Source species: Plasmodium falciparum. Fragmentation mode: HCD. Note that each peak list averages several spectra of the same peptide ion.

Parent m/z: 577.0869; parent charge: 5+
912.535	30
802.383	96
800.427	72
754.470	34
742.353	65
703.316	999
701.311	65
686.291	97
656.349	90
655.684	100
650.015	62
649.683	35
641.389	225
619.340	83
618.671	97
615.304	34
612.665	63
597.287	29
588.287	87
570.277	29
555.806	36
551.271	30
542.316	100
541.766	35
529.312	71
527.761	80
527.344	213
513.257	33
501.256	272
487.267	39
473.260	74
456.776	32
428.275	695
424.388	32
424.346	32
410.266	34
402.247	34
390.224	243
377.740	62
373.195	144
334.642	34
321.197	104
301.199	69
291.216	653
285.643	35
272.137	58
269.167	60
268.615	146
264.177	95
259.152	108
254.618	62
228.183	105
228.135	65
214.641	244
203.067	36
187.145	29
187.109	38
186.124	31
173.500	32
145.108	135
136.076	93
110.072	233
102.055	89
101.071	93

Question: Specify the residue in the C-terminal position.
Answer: K (lysine).

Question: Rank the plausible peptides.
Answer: (+144.10)-NNQSDVQNDK(+144.10)ELS(+79.97)EGTLNVHK(+144.10)
Assignment confidence: 0.95

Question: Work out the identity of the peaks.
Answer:
mz,ion
703.316,b5
428.275,y2
291.216,y1
501.256,b3
214.641,y2 2+
110.072,H immonium
641.389,y4
527.344,y3
373.195,b2
145.108,tag ion
259.152,b1
321.197,y4 2+
686.291,b5-NH3
802.383,b6
264.177,y3 2+
101.071,Q immonium
102.055,E immonium
588.287,b4
473.260,a3
228.135,int(VQ)
377.740,y5 2+
555.806,y9-H3PO4 2+
203.067,int(SD)
402.247,int(K(+144.10)E)
410.266,y2-H2O
754.470,y5
456.776,y7 2+
912.535,y7
570.277,b4-H2O